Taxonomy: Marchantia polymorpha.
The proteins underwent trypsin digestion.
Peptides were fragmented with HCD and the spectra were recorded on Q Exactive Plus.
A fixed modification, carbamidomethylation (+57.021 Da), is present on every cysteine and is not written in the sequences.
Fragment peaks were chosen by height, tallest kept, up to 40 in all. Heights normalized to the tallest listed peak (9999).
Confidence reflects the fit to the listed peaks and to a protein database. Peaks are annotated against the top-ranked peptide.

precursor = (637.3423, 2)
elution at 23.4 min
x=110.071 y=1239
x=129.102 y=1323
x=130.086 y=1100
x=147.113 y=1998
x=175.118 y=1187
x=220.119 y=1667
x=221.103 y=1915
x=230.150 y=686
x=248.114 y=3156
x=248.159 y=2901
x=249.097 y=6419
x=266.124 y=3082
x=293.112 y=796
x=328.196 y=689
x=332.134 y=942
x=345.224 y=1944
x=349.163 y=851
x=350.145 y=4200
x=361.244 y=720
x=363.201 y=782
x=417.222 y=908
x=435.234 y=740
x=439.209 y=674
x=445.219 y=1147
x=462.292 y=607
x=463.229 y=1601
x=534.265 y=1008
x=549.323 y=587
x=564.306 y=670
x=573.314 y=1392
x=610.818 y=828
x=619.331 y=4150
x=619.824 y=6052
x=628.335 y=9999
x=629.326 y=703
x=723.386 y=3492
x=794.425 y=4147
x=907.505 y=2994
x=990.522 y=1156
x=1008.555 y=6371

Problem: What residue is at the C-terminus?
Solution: It is lysine (K).

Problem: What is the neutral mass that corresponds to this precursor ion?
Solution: 1272.670 Da, obtained as 2 × (m/z − 1.00728).

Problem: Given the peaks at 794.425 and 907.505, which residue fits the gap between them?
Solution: The match is leucine or isoleucine (L/I): gap 113.080, residue mass 113.084.

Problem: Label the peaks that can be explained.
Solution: y1 +K (147.113) | y2 +T (248.159) | y3 +L (361.244) | y4 +T (462.292) | y5 +S (549.323) | y7 +SS (723.386) | y8 +A (794.425) | y9 +L (907.505) | y10 +T (1008.555) | y11++ +H (573.314) | b2 +QH (266.124) | y1-H2O (129.102) | y1-NH3 (130.086) | y2-H2O (230.150) | y6-NH3 (619.331) | y11-H2O++ (564.306) | b2-H2O (248.114) | b2-NH3 (249.097) | b3-H2O (349.163) | b3-NH3 (350.145) | b4-NH3 (463.229) | b5-NH3 (534.265) | precursor-H2O++ (628.335) | imm(H) (110.071)

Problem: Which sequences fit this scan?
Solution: QHTLASSSTLTK (confidence 99%)

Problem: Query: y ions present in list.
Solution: y1, y2, y3, y4, y5, y7, y8, y9, y10 and y11.